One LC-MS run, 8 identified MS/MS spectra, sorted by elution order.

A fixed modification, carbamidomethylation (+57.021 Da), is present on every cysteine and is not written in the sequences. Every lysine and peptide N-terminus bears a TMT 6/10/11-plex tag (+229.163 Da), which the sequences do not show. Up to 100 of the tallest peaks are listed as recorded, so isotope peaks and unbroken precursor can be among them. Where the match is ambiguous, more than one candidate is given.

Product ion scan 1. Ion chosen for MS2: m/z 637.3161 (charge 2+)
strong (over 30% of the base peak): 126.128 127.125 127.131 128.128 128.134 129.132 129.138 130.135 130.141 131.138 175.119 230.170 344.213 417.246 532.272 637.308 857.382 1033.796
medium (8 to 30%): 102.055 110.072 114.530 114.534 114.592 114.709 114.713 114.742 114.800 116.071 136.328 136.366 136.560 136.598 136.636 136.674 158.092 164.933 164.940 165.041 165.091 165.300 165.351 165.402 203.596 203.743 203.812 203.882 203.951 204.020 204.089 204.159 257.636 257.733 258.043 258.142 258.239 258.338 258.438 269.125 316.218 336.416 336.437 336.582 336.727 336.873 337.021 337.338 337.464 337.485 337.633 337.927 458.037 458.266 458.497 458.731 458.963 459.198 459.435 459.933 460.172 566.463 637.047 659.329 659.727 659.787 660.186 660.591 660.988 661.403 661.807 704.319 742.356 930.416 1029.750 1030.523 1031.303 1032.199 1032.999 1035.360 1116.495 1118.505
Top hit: NPEGDDLER
Confidence: 95%
Bonds covered: 5 of 8
Protein match: MORC family CW-type zinc finger protein 4 (Morc4, Q8BMD7)
Organism: Mus musculus
Observed mass: 1272.618 Da
Identified fragments: 102.055 imm. E, 126.128 reporter ion, 127.125 reporter ion, 127.131 reporter ion, 128.128 reporter ion, 128.134 reporter ion, 129.132 reporter ion, 129.138 reporter ion, 130.135 reporter ion, 130.141 reporter ion, 131.138 reporter ion, 158.092 y1-NH3, 175.119 y1, 230.170 tag ion, 257.636 y4-H2O^2+, 316.218 a1, 344.213 b1, 417.246 y3, 532.272 y4, 704.319 y6, 742.356 b5, 857.382 b6, 930.416 y8

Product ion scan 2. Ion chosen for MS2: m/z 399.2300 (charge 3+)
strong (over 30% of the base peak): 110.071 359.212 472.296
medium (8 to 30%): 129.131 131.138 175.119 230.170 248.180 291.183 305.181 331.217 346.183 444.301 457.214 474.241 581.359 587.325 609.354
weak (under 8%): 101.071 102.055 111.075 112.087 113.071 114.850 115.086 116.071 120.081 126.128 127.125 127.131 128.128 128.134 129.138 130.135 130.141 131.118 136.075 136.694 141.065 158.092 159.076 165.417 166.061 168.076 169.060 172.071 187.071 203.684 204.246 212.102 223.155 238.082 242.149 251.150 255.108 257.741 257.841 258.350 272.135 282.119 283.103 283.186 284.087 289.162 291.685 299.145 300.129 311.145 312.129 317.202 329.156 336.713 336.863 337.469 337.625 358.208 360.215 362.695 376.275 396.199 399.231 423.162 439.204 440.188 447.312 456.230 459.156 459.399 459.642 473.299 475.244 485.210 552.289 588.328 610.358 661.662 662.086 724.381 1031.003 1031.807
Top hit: ELHIQGNR
Confidence: 99%
Bonds covered: 7 of 7
Protein match: Ras suppressor protein 1 (Rsu1, Q01730)
Organism: Mus musculus
Observed mass: 1194.668 Da
Identified fragments: 101.071 imm. Q, 102.055 imm. E, 110.071 imm. H, 111.075 imm. H iso1, 112.087 imm. R-NH3, 126.128 reporter ion, 127.125 reporter ion, 127.131 reporter ion, 128.128 reporter ion, 128.134 reporter ion, 129.131 reporter ion, 129.138 reporter ion, 130.135 reporter ion, 130.141 reporter ion, 131.138 reporter ion, 158.092 y1-NH3, 172.071 internal GN, 175.119 y1, 223.155 internal LH-CO, 230.170 tag ion, 242.149 internal IQ, 251.150 internal LH, 272.135 y2-NH3, 289.162 y2, 300.129 internal QGN, 305.181 b3^2+, 329.156 y3-NH3, 331.217 a1, 346.183 y3, 359.212 b1, 360.215 b1 iso1, 362.695 y6^2+, 399.231 precursor^3+, 444.301 a2, 456.230 y4-H2O, 457.214 y4-NH3, 472.296 b2, 473.299 b2 iso1, 474.241 y4, 475.244 y4 iso1, 581.359 a3, 587.325 y5, 588.328 y5 iso1, 609.354 b3, 610.358 b3 iso1, 724.381 y6

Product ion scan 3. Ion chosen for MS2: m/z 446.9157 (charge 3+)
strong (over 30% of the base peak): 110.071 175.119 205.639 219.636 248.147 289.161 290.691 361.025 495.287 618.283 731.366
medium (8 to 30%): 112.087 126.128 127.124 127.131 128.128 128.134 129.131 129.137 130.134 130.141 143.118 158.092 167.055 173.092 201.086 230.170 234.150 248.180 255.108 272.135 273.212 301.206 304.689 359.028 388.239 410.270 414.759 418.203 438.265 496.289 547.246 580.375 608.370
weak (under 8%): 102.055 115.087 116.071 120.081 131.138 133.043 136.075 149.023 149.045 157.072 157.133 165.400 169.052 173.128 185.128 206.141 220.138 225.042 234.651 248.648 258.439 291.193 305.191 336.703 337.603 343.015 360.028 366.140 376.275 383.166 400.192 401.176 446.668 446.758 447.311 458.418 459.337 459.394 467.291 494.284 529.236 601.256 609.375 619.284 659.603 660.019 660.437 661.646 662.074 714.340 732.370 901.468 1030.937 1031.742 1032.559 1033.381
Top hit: AHGLLAEENR
Confidence: 99%
Bonds covered: 9 of 9
Protein match: Nuclear mitotic apparatus protein 1 (Numa1, E9Q7G0)
Organism: Mus musculus
Observed mass: 1337.725 Da
Identified fragments: 102.055 imm. E, 110.071 imm. H, 112.087 imm. R-NH3, 126.128 reporter ion, 127.124 reporter ion, 127.131 reporter ion, 128.128 reporter ion, 128.134 reporter ion, 129.131 reporter ion, 129.137 reporter ion, 130.134 reporter ion, 130.141 reporter ion, 131.138 reporter ion, 157.133 internal LA-CO, 158.092 y1-NH3, 173.092 internal AE-CO, 175.119 y1, 185.128 internal LA, 201.086 internal AE, 219.636 b2^2+, 220.138 b2^2+ iso1, 230.170 tag ion, 248.147 b3^2+, 248.648 b3^2+ iso1, 272.135 y2-NH3, 273.212 a1, 289.161 y2, 301.206 b1, 304.689 b4^2+, 305.191 b4^2+ iso1, 400.192 y3-H2O, 401.176 y3-NH3, 410.270 a2, 418.203 y3, 438.265 b2, 467.291 a3, 495.287 b3, 496.289 b3 iso1, 529.236 y4-H2O, 547.246 y4, 580.375 a4, 601.256 y5-NH3, 608.370 b4, 609.375 b4 iso1, 618.283 y5, 619.284 y5 iso1, 714.340 y6-NH3, 731.366 y6, 732.370 y6 iso1, 901.468 y8, 1032.559 b8-H2O

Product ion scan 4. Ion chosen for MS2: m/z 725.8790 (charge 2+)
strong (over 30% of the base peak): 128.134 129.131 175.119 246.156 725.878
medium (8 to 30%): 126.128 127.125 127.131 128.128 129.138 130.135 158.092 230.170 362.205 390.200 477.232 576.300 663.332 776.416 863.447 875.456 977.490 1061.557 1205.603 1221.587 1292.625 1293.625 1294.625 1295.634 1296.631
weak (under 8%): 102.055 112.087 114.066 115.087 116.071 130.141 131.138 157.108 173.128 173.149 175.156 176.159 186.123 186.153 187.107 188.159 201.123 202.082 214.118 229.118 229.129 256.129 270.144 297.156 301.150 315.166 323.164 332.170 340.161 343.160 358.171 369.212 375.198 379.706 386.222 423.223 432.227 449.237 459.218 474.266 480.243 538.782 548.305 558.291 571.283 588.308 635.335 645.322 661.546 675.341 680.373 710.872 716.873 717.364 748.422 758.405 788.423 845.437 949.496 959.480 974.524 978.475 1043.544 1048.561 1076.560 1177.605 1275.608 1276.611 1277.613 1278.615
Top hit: CSVSLSNVEAR
Confidence: 99%
Bonds covered: 10 of 10
Protein match: Cytosolic phospholipase A2 (Pla2g4a, P47713)
Organism: Mus musculus
Observed mass: 1449.743 Da
Identified fragments: 102.055 imm. E, 112.087 imm. R-NH3, 126.128 reporter ion, 127.125 reporter ion, 127.131 reporter ion, 128.128 reporter ion, 128.134 reporter ion, 129.131 reporter ion, 129.138 reporter ion, 130.135 reporter ion, 130.141 reporter ion, 131.138 reporter ion, 157.108 y1-H2O, 158.092 y1-NH3, 173.128 internal SL-CO, 175.119 y1, 186.123 internal NV-CO, 187.107 internal SV, 201.123 internal SL, 202.082 internal SN, 214.118 internal NV, 229.118 internal VE, 229.129 y2-NH3, 230.170 tag ion, 246.156 y2, 297.156 internal LSN-H2O, 301.150 internal SNV, 315.166 internal LSN, 343.160 internal NVE, 358.171 y3-NH3, 362.205 a1, 375.198 y3, 390.200 b1, 449.237 a2, 459.218 b2-H2O, 474.266 y4, 477.232 b2, 548.305 a3, 558.291 b3-H2O, 571.283 y5-NH3, 576.300 b3, 588.308 y5, 635.335 a4, 645.322 b4-H2O, 663.332 b4, 675.341 y6, 716.873 precursor-H2O^2+, 717.364 precursor-NH3^2+, 725.878 precursor^2+, 748.422 a5, 758.405 b5-H2O, 776.416 b5, 788.423 y7, 845.437 b6-H2O, 863.447 b6, 875.456 y8, 949.496 a7, 959.480 b7-H2O, 974.524 y9, 977.490 b7, 1043.544 y10-H2O, 1048.561 a8, 1061.557 y10, 1076.560 b8, 1177.605 a9, 1205.603 b9

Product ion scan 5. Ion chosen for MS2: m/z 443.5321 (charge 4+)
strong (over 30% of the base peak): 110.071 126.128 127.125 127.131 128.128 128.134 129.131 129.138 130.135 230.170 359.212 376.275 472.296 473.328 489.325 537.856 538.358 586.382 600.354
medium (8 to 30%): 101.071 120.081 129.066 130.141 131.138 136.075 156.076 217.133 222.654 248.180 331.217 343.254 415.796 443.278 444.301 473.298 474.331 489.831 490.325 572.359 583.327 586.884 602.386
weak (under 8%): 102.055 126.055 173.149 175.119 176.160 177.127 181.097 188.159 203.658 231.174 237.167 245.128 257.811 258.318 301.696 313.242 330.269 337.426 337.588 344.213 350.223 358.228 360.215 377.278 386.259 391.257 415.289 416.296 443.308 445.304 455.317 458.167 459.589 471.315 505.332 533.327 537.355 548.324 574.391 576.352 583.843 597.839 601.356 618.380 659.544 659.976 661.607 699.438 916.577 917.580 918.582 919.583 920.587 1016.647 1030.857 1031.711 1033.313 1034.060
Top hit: EIQPPFKPK
Confidence: 99%
Bonds covered: 8 of 8
Protein match: Protein kinase C alpha type (Prkca, P20444)
Organism: Mus musculus
Observed mass: 1770.099 Da
Identified fragments: 101.071 imm. Q, 102.055 imm. E, 120.081 imm. F, 126.128 reporter ion, 127.125 reporter ion, 127.131 reporter ion, 128.128 reporter ion, 128.134 reporter ion, 129.131 reporter ion, 129.138 reporter ion, 130.135 reporter ion, 130.141 reporter ion, 131.138 reporter ion, 217.133 internal PF-CO, 230.170 tag ion, 231.174 tag ion iso1, 237.167 y2^2+, 245.128 internal PF, 331.217 a1, 359.212 b1, 360.215 b1 iso1, 376.275 y1, 377.278 y1 iso1, 391.257 y6^3+, 415.796 y3^2+, 416.296 y3^2+ iso1, 455.317 y2-H2O, 472.296 b2, 473.298 b2 iso1, 473.328 y2, 474.331 y2 iso1, 489.325 y4^2+, 489.831 y4^2+ iso1, 505.332 internal FK, 537.856 y5^2+, 538.358 y5^2+ iso1, 572.359 a3, 583.327 b3-NH3, 586.382 y6^2+, 586.884 y6^2+ iso1, 600.354 b3, 601.356 b3 iso1, 602.386 internal PFK, 699.438 internal PPFK

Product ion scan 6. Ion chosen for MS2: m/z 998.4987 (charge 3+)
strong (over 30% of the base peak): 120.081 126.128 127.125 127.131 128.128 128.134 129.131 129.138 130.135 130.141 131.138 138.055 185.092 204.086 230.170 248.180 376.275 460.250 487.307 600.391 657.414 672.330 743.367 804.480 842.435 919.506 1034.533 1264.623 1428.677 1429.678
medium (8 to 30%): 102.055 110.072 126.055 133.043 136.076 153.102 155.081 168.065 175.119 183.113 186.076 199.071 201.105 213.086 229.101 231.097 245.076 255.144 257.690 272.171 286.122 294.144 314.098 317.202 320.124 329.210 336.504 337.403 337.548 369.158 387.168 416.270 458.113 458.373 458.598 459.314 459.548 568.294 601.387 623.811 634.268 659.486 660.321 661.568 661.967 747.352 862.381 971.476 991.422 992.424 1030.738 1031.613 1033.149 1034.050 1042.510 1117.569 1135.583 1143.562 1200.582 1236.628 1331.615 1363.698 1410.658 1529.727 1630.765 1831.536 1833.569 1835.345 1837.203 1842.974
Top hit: SVALGFDDTEVTTPMGTAEVAPDTSPR
Confidence: 90%
Bonds covered: 24 of 26
Protein match: Adenylate cyclase type 6 (Adcy6, Q01341)
Organism: Mus musculus
Observed mass: 2992.474 Da
Identified fragments: 102.055 imm. E, 120.081 imm. F, 126.128 reporter ion, 127.125 reporter ion, 127.131 reporter ion, 128.128 reporter ion, 128.134 reporter ion, 129.131 reporter ion, 129.138 reporter ion, 130.135 reporter ion, 130.141 reporter ion, 131.138 reporter ion, 175.119 y1, 185.092 internal SP, 201.105 internal PM-CO, 213.086 internal PD, 229.101 internal PM, 230.170 tag ion, 231.097 internal TE, 255.144 y2-NH3, 272.171 y2, 286.122 internal PMG, 317.202 b1, 320.124 internal GFD, 387.168 internal TPMG, 416.270 b2, 459.314 a3, 460.250 y4, 487.307 b3, 600.391 b4, 657.414 b5, 672.330 y6, 743.367 y7, 804.480 b6, 842.435 y8, 919.506 b7, 971.476 y9, 1034.533 b8, 1042.510 y10, 1117.569 b9-H2O, 1135.583 b9, 1143.562 y11, 1200.582 y12, 1236.628 a10, 1264.623 b10, 1331.615 y13, 1363.698 b11, 1410.658 y14-H2O, 1428.677 y14, 1429.678 y14 iso1, 1529.727 y15, 1630.765 y16

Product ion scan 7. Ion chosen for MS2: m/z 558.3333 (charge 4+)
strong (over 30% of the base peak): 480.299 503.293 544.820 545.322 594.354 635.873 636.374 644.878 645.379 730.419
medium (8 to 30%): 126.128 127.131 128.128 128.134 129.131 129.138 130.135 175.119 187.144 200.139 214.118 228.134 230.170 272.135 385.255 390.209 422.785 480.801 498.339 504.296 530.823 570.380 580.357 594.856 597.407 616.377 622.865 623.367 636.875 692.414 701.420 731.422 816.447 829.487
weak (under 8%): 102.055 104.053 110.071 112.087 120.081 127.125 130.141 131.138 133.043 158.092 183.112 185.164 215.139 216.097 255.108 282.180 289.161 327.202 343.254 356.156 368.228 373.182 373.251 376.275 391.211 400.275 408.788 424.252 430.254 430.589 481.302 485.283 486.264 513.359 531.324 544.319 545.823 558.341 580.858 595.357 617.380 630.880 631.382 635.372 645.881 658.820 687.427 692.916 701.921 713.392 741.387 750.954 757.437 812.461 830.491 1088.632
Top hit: TKGVDEVTIVNILTNR
Confidence: 99%
Bonds covered: 13 of 15
Protein match: Annexin A2 (Anxa2, P07356)
Organism: Mus musculus
Observed mass: 2229.304 Da
Identified fragments: 102.055 imm. E, 112.087 imm. R-NH3, 126.128 reporter ion, 127.125 reporter ion, 127.131 reporter ion, 128.128 reporter ion, 128.134 reporter ion, 129.131 reporter ion, 129.138 reporter ion, 130.135 reporter ion, 130.141 reporter ion, 131.138 reporter ion, 158.092 y1-NH3, 175.119 y1, 187.144 internal TI-CO, 200.139 internal NI-CO, 214.118 internal VN, 215.139 internal TI, 216.097 internal TN, 228.134 internal NI, 230.170 tag ion, 272.135 y2-NH3, 289.161 y2, 327.202 internal IVN, 373.182 y3-NH3, 373.251 b3^2+, 390.209 y3, 391.211 y3 iso1, 422.785 b4^2+, 480.299 b5^2+, 480.801 b5^2+ iso1, 481.302 b5^2+ iso2, 485.283 y4-H2O, 486.264 y4-NH3, 503.293 y4, 504.296 y4 iso1, 544.820 b6^2+, 545.322 b6^2+ iso1, 545.823 b6^2+ iso2, 594.354 b7^2+, 594.856 b7^2+ iso1, 595.357 b7^2+ iso2, 616.377 y5, 617.380 y5 iso1, 635.873 b8-H2O^2+, 636.374 b8-H2O^2+ iso1, 636.875 b8-H2O^2+ iso2, 644.878 b8^2+, 645.379 b8^2+ iso1, 645.881 b8^2+ iso2, 692.414 b9-H2O^2+, 692.916 b9-H2O^2+ iso1, 701.420 b9^2+, 701.921 b9^2+ iso1, 713.392 y6-NH3, 730.419 y6, 731.422 y6 iso1, 750.954 b10^2+, 812.461 y7-NH3, 829.487 y7, 830.491 y7 iso1, 1088.632 b6

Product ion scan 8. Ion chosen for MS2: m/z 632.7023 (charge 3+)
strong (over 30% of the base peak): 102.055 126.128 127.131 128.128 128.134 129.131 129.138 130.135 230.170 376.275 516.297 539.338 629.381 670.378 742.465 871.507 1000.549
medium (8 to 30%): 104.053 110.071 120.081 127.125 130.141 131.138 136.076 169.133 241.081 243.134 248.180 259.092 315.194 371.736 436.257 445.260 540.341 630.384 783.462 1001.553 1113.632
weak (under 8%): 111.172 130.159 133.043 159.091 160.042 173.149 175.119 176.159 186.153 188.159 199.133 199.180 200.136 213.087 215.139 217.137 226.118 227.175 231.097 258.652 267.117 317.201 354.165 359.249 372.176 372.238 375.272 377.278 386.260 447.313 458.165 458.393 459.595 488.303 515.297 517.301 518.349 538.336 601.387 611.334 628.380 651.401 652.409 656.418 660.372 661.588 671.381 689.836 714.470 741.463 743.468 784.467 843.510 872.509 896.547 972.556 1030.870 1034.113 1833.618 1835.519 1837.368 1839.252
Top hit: SQALIEELLMYK
Confidence: 99%
Bonds covered: 11 of 11
Protein match: Regulation of nuclear pre-mRNA domain-containing protein 2 (Rprd2, Q6NXI6)
Organism: Mus musculus
Observed mass: 1895.085 Da
Identified fragments: 102.055 imm. E, 104.053 imm. M, 126.128 reporter ion, 127.125 reporter ion, 127.131 reporter ion, 128.128 reporter ion, 128.134 reporter ion, 129.131 reporter ion, 129.138 reporter ion, 130.135 reporter ion, 130.141 reporter ion, 131.138 reporter ion, 136.076 imm. Y, 199.180 internal LI-CO, 215.139 internal IE-CO, 227.175 internal LI, 230.170 tag ion, 231.097 internal EE-CO, 241.081 internal EE-H2O, 243.134 internal IE, 259.092 internal EE, 317.201 b1, 354.165 internal IEE-H2O, 359.249 y1-NH3, 372.176 internal IEE, 376.275 y1, 377.278 y1 iso1, 445.260 b2, 488.303 a3, 516.297 b3, 517.301 b3 iso1, 539.338 y2, 540.341 y2 iso1, 601.387 a4, 629.381 b4, 630.384 b4 iso1, 670.378 y3, 671.381 y3 iso1, 714.470 a5, 742.465 b5, 743.468 b5 iso1, 783.462 y4, 784.467 y4 iso1, 843.510 a6, 871.507 b6, 872.509 b6 iso1, 896.547 y5, 972.556 a7, 1000.549 b7, 1001.553 b7 iso1, 1113.632 b8

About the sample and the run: Sample organism: Mus musculus. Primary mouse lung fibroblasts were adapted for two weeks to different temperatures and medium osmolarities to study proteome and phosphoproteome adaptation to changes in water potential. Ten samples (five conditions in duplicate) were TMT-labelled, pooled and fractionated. Experimental condition: material: primary lung fibroblasts; tmt channels: control, hypoosmotic, hyperosmotic, low temperature, high temperature (duplicates) mixed in one run. Digestion: trypsin. Acquisition: HCD on Q Exactive.